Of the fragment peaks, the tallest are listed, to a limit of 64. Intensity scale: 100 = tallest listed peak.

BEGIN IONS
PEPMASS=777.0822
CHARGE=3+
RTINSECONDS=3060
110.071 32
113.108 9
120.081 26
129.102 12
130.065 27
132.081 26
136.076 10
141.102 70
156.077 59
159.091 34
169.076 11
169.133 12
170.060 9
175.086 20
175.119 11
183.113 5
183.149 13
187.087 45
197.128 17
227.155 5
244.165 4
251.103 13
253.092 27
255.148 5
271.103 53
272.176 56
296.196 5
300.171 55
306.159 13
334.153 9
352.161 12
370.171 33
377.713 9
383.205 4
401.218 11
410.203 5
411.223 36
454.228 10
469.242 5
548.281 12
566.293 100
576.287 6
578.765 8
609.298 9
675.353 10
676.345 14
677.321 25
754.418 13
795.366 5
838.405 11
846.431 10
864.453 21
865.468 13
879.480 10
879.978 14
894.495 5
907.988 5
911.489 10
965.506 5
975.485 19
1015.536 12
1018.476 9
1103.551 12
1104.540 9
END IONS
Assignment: LWTNGPIADKLQQGLQPVVDH (confidence 0.98)
Explained intensity: 59% | Bonds covered: 10 of 20 | From protein: Chymotrypsin-C (CTRC, Q99895) | Residues: 163-183 | Organism: Homo sapiens
Peaks accounted for: [(566.29, "y5"), (156.08, "y1"), (272.18, "a2"), (300.17, "b2"), (271.10, "y2"), (411.22, "PVVD internal"), (159.09, "imm W"), (370.17, "y3"), (110.07, "imm H"), (253.09, "y2-18"), (677.32, "y6-17"), (864.45, "y8"), (975.49, "y9-17"), (197.13, "PV internal"), (676.35, "y6-18"), (879.98, "y16^2+ 13C"), (1103.55, "y10-17"), (169.13, "PV-28 internal"), (1015.54, "y19^2+"), (548.28, "y5-18"), (352.16, "y3-18"), (401.22, "b3"), (879.48, "y16^2+"), (907.99, "y17^2+"), (296.20, "PVV internal"), (469.24, "y4"), (383.21, "b3-18")]

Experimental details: Material from Homo sapiens was analysed. The fragmentation method was HCD.